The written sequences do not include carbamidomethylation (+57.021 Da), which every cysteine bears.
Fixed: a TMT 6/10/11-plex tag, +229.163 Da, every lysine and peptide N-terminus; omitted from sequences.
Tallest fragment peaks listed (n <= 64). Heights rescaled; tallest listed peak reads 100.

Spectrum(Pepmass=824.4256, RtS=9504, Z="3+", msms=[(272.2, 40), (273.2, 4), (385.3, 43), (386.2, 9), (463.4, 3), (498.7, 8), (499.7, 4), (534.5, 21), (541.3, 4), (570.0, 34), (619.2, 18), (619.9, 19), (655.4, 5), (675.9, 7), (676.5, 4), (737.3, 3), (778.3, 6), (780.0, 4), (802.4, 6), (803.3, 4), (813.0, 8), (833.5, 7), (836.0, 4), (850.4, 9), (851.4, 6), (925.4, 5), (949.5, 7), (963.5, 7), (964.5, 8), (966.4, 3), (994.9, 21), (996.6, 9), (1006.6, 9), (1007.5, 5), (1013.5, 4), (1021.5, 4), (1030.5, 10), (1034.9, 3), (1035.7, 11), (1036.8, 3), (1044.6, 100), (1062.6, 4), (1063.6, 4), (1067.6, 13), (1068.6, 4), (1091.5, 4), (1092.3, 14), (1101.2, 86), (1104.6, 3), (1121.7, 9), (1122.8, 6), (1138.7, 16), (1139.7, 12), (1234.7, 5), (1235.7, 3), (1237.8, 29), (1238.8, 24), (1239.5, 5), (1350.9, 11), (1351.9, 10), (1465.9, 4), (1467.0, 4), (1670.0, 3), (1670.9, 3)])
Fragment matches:
y2 +PR: 272.2
y3 +L: 385.3
y5 +GV: 541.3
y6 +N: 655.4
y7 +M[Oxidation]: 802.4
y8 +F: 949.5
y9 +G: 1006.6
y10 +D: 1121.7
y11 +L: 1234.7
b4: 778.3
b5 +F: 925.4
b6 +A: 996.6
b7 +A: 1067.6
b7^2: 534.5
b8 +A: 1138.7
b8^2: 570.0
b9 +V: 1237.8
b10 +L: 1350.9
b10^2: 675.9
b11 +D: 1465.9
b13 +GF: 1670.0
b16^2 +M[Oxidation]NG: 994.9
y10-NH3: 1104.6
y3 isotope: 386.2
y7 isotope: 803.3
y9 isotope: 1007.5
b7 isotope: 1068.6
y10 isotope: 1122.8
b8 isotope: 1139.7
y11 isotope: 1235.7
b9 isotope: 1238.8
b10 isotope: 1351.9
b11 isotope: 1467.0
b13 isotope: 1670.9
Peptide: YQQEFAAAVLDGFM[Oxidation]NGVLPR (0.99)
Mods: oxidation on M14; Explained intensity: 52%; Protein match: ornithine carbamoyltransferase (PAPYR_676, M4QW99); Organism: Paratrimastix pyriformis; Residues whose order the peaks leave open: Y1-E4, P19-R20

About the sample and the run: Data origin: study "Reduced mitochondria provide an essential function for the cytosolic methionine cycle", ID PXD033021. The sample under study is from Paratrimastix pyriformis. Experimental condition: material: cells; tmt channels: differential centrifugation subcellular fractions (LOPIT). The peptides result from digestion with trypsin. For these measurements the instrument was Orbitrap Fusion and fragmentation was done by CID. Fragment masses are of low resolution, good to about 0.5 m/z.